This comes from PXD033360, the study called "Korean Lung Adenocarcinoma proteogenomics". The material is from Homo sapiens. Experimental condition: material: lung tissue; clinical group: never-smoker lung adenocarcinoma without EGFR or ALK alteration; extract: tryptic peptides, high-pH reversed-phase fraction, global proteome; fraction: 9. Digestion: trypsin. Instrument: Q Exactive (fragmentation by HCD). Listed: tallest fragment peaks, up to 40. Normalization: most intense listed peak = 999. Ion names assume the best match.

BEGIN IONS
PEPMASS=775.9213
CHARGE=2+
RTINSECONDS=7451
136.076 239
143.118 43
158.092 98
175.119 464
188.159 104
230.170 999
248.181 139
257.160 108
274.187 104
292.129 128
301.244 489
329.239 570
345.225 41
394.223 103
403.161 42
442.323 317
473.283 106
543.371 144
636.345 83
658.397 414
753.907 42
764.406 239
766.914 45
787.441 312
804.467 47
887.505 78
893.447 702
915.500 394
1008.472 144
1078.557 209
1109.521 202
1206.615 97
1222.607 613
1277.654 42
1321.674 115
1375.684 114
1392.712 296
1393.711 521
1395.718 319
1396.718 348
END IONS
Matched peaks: {"y1": 175.119, "y2": 274.187, "y3": 345.225, "y4": 473.283, "y5": 636.345, "y6": 764.406, "y7": 893.447, "y8": 1008.472, "y9": 1109.521, "y10": 1222.607, "b1": 329.239, "b2": 442.323, "b3": 543.371, "b4": 658.397, "b5": 787.441, "b6": 915.500, "b7": 1078.557, "b8": 1206.615, "b9": 1277.654, "y1-NH3": 158.092, "y2-NH3": 257.160, "a1": 301.244, "a6": 887.505, "prec-H2O^2+": 766.914, "QY internal": 292.129, "imm. Y": 136.076, "intact tag": 230.170}
Best hit: [TMT6plex]-VLTDEQYQAVR - almost certain
Modifications: a TMT 6/10/11-plex tag on the N-terminus
Formula: C65[13C]4H112N17[15N]O22
Mass error: -1.5 ppm
Backbone bonds with an ion: 10 of 10
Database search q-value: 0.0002
From protein: Apoptosis-associated speck-like protein containing a CARD (PYCARD, Q9ULZ3)
Location: 140-150
Precursor neutral mass: 1549.828 Da
Stretches of unproven order: none